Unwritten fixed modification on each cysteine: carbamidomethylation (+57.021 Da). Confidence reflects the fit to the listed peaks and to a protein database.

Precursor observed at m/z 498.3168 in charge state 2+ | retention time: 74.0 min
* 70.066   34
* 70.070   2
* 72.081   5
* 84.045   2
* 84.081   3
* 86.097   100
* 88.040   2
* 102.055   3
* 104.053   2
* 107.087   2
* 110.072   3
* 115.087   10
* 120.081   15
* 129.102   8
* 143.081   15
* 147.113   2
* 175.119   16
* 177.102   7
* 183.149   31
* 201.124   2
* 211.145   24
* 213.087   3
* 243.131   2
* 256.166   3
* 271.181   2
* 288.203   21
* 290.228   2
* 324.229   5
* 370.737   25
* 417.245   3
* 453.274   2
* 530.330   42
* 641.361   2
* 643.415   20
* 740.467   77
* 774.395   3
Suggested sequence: AALPILELR
P(correct): 0.99
Alternative assignments: none close
Modified residues: none; Calculated mass: 994.6175 Da; Precursor mass error: +1.5 ppm; Explained intensity: 87%; Backbone bonds with an ion: 7 of 8; Source protein: Uncharacterized protein (DPMN_194311, A0A9D3Y5R8); Observed mass: 994.619 Da; Residues whose order the peaks leave open: none
Labelled peaks: y1 (175.119), y2 (288.203), y3 (417.245), y4 (530.330), y5 (643.415), y6 (740.467), y6++ (370.737), b2 (143.081), b3 (256.166), a2 (115.087), int. LP-CO (183.149), int. LP (211.145), int. LPI (324.229), int. PILE (453.274), imm. P (70.066), imm. E-H2O (84.045), imm. L/I (86.097), imm. E (102.055)

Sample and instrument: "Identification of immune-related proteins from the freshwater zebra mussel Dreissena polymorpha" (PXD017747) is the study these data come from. The sample derives from Dreissena polymorpha. The sample was digested using trypsin. The mass spectrometer used for acquisition was Q Exactive HF.